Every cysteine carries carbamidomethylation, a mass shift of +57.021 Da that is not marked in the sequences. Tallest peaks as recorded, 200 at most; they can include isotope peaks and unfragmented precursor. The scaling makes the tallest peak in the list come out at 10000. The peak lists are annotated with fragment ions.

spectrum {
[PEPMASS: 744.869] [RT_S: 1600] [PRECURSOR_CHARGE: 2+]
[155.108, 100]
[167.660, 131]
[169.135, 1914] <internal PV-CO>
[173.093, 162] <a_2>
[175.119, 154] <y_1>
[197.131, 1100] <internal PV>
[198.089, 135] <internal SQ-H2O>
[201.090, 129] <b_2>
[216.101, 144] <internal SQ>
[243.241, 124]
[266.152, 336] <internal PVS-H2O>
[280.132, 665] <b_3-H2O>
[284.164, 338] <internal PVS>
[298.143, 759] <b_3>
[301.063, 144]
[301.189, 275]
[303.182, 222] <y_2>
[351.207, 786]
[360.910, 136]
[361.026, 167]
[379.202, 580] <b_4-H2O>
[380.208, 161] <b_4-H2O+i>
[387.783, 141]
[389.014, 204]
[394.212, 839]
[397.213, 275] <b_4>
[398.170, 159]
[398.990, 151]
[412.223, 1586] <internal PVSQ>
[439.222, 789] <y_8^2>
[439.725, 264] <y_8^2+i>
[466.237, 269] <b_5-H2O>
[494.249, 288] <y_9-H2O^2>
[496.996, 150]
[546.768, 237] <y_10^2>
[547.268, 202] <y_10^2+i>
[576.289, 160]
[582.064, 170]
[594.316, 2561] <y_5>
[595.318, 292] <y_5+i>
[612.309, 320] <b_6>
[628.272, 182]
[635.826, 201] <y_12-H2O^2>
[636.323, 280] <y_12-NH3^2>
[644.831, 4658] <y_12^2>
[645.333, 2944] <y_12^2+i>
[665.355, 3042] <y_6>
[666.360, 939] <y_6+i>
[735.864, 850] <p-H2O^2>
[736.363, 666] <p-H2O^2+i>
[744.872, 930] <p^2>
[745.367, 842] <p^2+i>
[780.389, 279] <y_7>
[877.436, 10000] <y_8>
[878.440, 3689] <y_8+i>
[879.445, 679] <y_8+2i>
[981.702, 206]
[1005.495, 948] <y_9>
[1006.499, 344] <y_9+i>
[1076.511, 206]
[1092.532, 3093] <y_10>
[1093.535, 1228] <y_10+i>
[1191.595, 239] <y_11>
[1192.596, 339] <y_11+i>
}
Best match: Q[Deamidated]APVSQPDAPGHQR 99%
Modified residues: deamidation on Q1
Elemental formula: C62H97N21O22
Explained intensity: 92%
Bonds covered: 10 of 13
Observed mass: 1487.723 Da
Order taken from the database: Q1-A2, P10-H12

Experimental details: Species of origin: Homo sapiens. The technique used to fragment the peptides was HCD.